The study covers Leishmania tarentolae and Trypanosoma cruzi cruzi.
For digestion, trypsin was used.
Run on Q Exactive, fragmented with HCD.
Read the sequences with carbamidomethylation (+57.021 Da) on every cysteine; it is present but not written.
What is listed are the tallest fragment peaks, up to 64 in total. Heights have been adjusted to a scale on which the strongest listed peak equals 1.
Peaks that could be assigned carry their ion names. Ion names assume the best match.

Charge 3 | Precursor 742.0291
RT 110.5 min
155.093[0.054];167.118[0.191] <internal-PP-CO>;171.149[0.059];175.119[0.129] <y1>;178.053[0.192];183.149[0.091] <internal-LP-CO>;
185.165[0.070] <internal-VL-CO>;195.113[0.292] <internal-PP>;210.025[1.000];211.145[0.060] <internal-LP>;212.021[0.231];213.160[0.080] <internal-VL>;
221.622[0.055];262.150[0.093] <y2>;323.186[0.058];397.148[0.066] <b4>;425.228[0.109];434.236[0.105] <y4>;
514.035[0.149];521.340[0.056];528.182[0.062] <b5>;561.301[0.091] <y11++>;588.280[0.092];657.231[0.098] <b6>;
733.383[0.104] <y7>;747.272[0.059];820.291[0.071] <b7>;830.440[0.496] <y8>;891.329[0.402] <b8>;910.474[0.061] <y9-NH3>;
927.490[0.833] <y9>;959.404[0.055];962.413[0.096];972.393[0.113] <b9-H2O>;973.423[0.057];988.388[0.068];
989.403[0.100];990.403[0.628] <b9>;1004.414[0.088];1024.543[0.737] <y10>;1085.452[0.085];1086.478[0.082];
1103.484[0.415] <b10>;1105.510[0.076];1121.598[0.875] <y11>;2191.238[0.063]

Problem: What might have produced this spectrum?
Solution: GSN[+0.9840]HMEYAVLPPPPGLEATSR
Match confidence: 0.95

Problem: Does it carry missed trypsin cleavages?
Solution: Missed cleavages: none.

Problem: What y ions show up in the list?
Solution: y1, y2, y4, y7, y8, y9, y10 and y11.

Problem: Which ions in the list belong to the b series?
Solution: b4, b5, b6, b7, b8, b9 and b10.